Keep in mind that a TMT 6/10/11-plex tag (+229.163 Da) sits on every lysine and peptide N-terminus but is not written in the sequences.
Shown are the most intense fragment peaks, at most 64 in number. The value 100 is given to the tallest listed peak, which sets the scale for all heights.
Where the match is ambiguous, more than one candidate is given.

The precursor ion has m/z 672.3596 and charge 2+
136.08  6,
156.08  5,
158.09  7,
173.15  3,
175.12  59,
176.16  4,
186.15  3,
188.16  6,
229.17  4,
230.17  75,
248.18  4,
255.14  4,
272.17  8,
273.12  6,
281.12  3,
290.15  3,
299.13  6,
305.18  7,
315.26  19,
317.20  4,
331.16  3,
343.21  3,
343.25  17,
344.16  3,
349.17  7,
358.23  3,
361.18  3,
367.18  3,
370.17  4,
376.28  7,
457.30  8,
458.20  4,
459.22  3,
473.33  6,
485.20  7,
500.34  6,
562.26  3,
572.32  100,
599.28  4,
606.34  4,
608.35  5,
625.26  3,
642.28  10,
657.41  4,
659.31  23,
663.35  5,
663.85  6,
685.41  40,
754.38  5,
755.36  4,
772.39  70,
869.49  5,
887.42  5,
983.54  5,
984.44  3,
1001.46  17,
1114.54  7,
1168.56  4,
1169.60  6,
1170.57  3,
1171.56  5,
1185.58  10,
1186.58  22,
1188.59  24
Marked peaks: y1 +R = 175.12 | y2 +D = 290.15 | y3 +A = 361.18 | y5 +SN = 562.26 | y6 +P = 659.31 | y7 +L = 772.39 | y8 +D = 887.42 | y9 +N = 1001.46 | b1 +I = 343.25 | b2 +N = 457.30 | b3 +D = 572.32 | b4 +L = 685.41 | b6 +PS = 869.49 | b7 +N = 983.54 | b9 +AD = 1169.60 | y1-NH3 = 158.09 | y2-NH3 = 273.12 | y3-NH3 = 344.16 | y4-NH3 = 458.20 | y6-NH3 = 642.28 | y7-H2O = 754.38 | y7-NH3 = 755.36 | y9-NH3 = 984.44 | a1 = 315.26 | a4 = 657.41 | prec-H2O++ = 663.35 | prec-NH3++ = 663.85 | int. PSN-H2O = 281.12 | int. PSN = 299.13 | int. PSNA = 370.17 | int. PSNAD = 485.20 | cleaved tag = 230.17
Interpretation: INDLPSNADR
Conf.: very high
Mods: only the fixed ones; Elemental formula: C53[13C]4H95N16[15N]O20; Calculated mass: 1342.7044 Da; Matched intensity: 74%; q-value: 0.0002

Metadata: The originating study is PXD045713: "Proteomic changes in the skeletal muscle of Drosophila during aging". Biological source: Drosophila melanogaster. Sample conditions: run type: fraction series; strain: w1118; material: thorax (skeletal muscle), male; mixed conditions: age 1 week and 8 weeks; fraction: 10. The proteins had been digested by trypsin. Mass spectrometer Orbitrap Fusion, fragmentation HCD.